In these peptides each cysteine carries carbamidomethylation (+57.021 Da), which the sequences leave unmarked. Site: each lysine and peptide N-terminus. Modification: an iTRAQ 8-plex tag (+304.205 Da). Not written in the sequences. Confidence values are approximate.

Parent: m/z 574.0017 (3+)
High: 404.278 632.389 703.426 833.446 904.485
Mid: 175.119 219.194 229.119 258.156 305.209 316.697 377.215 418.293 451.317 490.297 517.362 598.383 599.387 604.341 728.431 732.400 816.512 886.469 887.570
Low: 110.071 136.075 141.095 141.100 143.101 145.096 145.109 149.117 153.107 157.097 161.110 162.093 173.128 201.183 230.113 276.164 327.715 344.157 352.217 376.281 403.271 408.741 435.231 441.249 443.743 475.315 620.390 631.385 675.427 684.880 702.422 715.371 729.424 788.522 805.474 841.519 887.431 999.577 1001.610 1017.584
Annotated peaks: y1 (175.119); int ID (229.119); int TQ (230.113); y2-H2O (258.156); y2 (276.164); int TQN (344.157); a1 (376.281); y3 (377.215); b1 (404.278); y8-H2O^2+ (443.743); y4 (490.297); b2 (517.362); y5 (604.341); b3 (632.389); b4 (703.426); y6-NH3 (715.371); y6 (732.400); a5 (788.522); b5 (816.512); y7 (833.446); y8-H2O (886.469); y8 (904.485)
Peptide call: VIDAIATQNITTR
Confidence: very high
Mods: only the fixed ones
Formula: C67[13C]7H130N21[15N]O24
Monoisotopic mass: 1718.9834 Da
Matched intensity: 68%
Protein: Annexin (PTTT1_LOCUS43876, A0A8J9TVY7)
Observed mass: 1718.983 Da
Residues whose order the peaks leave open: none

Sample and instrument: Sample species: Phaeodactylum tricornutum. Conditions of this sample: material: cells. Digested with trypsin. Spectra were acquired on LTQ Orbitrap Velos.